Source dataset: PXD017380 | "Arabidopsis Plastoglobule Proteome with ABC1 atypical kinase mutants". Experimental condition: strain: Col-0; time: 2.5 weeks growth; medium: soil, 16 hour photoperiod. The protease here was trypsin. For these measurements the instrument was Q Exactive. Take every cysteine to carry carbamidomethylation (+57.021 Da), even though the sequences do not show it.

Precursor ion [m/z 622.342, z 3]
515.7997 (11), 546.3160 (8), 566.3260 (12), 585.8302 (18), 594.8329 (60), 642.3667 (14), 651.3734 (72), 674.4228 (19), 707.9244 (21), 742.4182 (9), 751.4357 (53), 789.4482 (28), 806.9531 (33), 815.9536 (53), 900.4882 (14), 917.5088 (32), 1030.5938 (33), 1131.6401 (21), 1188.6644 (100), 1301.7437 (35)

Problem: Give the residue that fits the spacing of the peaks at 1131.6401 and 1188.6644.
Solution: The difference is 57.0243, which corresponds to glycine (G), residue mass 57.0215.

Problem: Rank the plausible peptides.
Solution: {"SFESLLGTLQDKANTLK": 0.99}

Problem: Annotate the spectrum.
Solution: y11 at 1188.6644; y12++ at 651.3734; y11++ at 594.8329; y15++ at 815.9536; y14++ at 751.4357; y12 at 1301.7437; y15-H2O++ at 806.9531; y9 at 1030.5938; y8 at 917.5088; y7 at 789.4482; y10 at 1131.6401; y13++ at 707.9244; y6 at 674.4228; y11-H2O++ at 585.8302; y12-H2O++ at 642.3667; y8-NH3 at 900.4882; y10++ at 566.3260; y9++ at 515.7997